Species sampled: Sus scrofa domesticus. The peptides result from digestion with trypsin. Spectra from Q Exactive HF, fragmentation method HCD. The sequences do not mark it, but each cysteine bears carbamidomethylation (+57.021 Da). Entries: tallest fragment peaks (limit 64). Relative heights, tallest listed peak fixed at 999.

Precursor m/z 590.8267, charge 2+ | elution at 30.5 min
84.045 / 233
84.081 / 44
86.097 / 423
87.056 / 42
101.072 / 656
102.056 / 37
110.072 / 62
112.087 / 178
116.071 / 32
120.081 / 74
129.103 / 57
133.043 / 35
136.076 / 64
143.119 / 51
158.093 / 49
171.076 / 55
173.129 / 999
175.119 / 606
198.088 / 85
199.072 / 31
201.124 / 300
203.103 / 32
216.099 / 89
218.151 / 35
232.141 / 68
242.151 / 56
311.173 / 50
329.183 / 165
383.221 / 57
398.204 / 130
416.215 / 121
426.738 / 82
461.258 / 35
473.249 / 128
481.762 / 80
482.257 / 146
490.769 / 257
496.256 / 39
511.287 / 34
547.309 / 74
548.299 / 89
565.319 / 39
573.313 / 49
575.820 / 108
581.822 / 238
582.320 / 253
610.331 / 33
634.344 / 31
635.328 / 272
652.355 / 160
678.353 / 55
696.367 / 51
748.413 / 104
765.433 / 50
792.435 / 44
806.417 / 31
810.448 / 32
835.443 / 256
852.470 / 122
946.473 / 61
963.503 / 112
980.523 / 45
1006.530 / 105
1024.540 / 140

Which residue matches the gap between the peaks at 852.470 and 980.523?
Subtraction gives 128.053, which matches the residue mass of glutamine (Q) (128.059).

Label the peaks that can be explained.
84.045 → imm(Q-17)
86.097 → imm(L/I)
101.072 → imm(Q)
112.087 → imm(R-17)
120.081 → imm(F)
158.093 → y1-17
173.129 → a2
175.119 → y1
198.088 → QS-18 internal
201.124 → b2
216.099 → QS internal
242.151 → LQ internal
311.173 → b3-18
329.183 → b3
383.221 → y6^2
398.204 → b4-18
416.215 → b4
426.738 → y7^2
461.258 → y3-17
481.762 → y8-18^2
482.257 → y8-17^2
490.769 → y8^2
511.287 → b5-18
547.309 → y9^2
548.299 → y4-17
565.319 → y4
581.822 → precursor-18^2
582.320 → precursor-17^2
634.344 → y5-18
635.328 → y5-17
652.355 → y5
748.413 → y6-17
765.433 → y6
835.443 → y7-17
852.470 → y7
963.503 → y8-17
980.523 → y8
1006.530 → b9

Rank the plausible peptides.
SLQSISSFRR 99%

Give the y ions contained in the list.
y1, y4, y5, y6, y7, y8 and y9.

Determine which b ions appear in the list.
b2, b3, b4 and b9.

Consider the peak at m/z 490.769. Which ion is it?
The ion y8^2 gives the peak at m/z 490.769; it corresponds to the last 8 residues (QSISSFRR), charge 2+.

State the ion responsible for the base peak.
The peak at m/z 173.129 comes from a2, that is, the first 2 residues (SL), charge 1+, minus CO.